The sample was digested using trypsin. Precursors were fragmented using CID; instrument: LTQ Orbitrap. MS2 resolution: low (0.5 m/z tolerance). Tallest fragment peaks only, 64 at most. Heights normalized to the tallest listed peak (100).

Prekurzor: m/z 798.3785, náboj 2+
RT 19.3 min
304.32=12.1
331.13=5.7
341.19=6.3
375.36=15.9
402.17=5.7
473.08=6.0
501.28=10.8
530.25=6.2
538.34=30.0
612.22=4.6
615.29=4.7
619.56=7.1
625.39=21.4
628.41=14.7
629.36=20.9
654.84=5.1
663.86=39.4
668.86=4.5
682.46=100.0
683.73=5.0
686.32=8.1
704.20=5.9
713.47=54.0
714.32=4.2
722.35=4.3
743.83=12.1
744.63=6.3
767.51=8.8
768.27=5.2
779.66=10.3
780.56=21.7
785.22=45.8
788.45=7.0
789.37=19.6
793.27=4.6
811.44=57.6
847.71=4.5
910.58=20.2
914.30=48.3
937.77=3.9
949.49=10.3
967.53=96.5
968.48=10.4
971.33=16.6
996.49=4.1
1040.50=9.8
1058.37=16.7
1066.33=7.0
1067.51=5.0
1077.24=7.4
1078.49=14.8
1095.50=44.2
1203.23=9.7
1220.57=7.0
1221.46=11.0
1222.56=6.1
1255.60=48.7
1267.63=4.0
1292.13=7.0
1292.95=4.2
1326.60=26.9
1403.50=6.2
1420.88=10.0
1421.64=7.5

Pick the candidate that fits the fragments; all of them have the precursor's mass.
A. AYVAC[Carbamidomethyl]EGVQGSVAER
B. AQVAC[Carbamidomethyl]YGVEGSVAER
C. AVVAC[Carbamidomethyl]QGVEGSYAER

Choice C, AVVAC[Carbamidomethyl]QGVEGSYAER.

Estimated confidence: confident
Fragment ions:
mz,ion
304.32,y(2)
341.19,b(4)
375.36,y(3)
501.28,b(5)
538.34,y(4)
612.22,b(6)-NH3
625.39,y(5)
628.41,y(11)^2
629.36,b(6)
663.86,y(12)^2
682.46,y(6)
686.32,b(7)
713.47,y(13)^2
767.51,b(8)-H2O
785.22,b(8)
789.37,parent-H2O^2
793.27,y(7)-H2O
811.44,y(7)
910.58,y(8)
914.30,b(9)
949.49,y(9)-H2O
967.53,y(9)
968.48,y(9)+i
971.33,b(10)
1040.50,b(11)-H2O
1058.37,b(11)
1078.49,y(10)-NH3
1095.50,y(10)
1221.46,b(12)
1222.56,b(12)+i
1255.60,y(11)
1326.60,y(12)